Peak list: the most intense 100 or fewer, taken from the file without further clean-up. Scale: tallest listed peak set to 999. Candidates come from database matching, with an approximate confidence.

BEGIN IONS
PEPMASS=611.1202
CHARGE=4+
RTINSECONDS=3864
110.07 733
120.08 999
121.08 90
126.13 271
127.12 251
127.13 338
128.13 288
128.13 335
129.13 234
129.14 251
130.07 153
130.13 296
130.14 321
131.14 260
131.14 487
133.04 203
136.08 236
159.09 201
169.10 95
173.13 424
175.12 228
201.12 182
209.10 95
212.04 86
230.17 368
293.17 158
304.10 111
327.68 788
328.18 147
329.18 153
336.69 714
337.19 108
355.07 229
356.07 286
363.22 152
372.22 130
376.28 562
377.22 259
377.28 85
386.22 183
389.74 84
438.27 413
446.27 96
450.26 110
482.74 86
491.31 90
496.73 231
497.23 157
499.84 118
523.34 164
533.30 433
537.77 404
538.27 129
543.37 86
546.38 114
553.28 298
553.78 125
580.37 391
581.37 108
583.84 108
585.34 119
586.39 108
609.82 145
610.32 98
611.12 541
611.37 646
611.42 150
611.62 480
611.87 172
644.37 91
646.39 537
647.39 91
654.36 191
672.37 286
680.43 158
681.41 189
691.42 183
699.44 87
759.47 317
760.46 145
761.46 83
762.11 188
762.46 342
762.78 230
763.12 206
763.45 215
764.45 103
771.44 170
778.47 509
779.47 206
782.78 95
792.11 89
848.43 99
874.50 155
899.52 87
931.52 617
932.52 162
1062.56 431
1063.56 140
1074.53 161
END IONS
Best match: [TMT6plex]-AVALGK[TMT6plex]PILC[Carbamidomethyl]LFRPQSGR, 0.90
Mods: a TMT 6/10/11-plex tag on the N-terminus, a TMT 6/10/11-plex tag on K6 and carbamidomethylation on C10
Chemical formula: C105[13C]8H191N29[15N]2O26S
Calculated monoisotopic mass: 2440.4506 Da
Explained intensity: 30%
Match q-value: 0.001
From protein: 5-hydroxymethyl-dUMP N-hydrolase (Dnph1, Q80VJ3)
Location: 97-114
Protein's organism: Mus musculus
Annotation: 175.12 y1, 499.84 b6(2+), 611.12 p(4+), 120.08 immonium F, 133.04 immonium C(cam), 230.17 whole tag, 126.13 reporter ion, 127.12 reporter ion, 127.13 reporter ion, 128.13 reporter ion, 128.13 reporter ion, 129.13 reporter ion, 129.14 reporter ion, 130.13 reporter ion, 130.14 reporter ion, 131.14 reporter ion, 131.14 reporter ion, 121.08 immonium F M+1, 611.37 p(4+) M+1, 611.62 p(4+) M+2, 611.87 p(4+) M+3

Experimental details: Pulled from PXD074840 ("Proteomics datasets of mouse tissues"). Origin (species): Mus musculus. Sample conditions: strain: C57BL/6N; sex: male and female mixed in TMT set. Enzymatic digestion was performed using trypsin. Instrument = Orbitrap Exploris 240; fragmentation = HCD.